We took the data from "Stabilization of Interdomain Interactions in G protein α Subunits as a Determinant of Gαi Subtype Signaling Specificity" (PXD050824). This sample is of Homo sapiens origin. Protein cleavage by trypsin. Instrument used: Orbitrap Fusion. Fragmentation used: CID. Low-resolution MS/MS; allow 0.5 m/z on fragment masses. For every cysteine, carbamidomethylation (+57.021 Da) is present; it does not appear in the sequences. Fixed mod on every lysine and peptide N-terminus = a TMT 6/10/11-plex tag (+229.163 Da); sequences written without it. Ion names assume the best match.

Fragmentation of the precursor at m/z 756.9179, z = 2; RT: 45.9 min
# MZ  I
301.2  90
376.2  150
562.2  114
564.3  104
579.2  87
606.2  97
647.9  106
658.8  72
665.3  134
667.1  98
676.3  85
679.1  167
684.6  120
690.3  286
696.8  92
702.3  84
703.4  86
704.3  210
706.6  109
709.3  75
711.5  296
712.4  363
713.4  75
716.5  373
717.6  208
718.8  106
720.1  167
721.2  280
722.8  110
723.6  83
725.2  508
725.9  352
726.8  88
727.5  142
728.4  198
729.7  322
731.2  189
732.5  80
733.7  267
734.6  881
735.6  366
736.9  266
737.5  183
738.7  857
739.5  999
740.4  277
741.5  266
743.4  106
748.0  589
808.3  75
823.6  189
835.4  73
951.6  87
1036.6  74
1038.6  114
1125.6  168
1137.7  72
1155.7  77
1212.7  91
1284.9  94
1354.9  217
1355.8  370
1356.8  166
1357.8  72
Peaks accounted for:
376.2,y1 +K
564.3,y3 +ST
665.3,y4 +T
823.6,y6 +AS
951.6,y7 +Q
1038.6,y8 +S
1125.6,y9 +S
1212.7,y10 +S
301.2,b1 +A
562.2,b4 +SSS
690.3,b5 +Q
1036.6,b9
1137.7,b10 +T
743.4,b6-H2O
748.0,parent-H2O^2
Shortlist:
- ASSSQASTSTK, almost certain
Molecular formula: C56[13C]8H111N15[15N]2O24
Calculated monoisotopic mass: 1511.8197 Da
Explained intensity: 18%
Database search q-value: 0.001
Source protein: Melanoma-associated antigen B2 (MAGEB2, O15479)
Organism: Homo sapiens
Specificity: one end was not made by the enzyme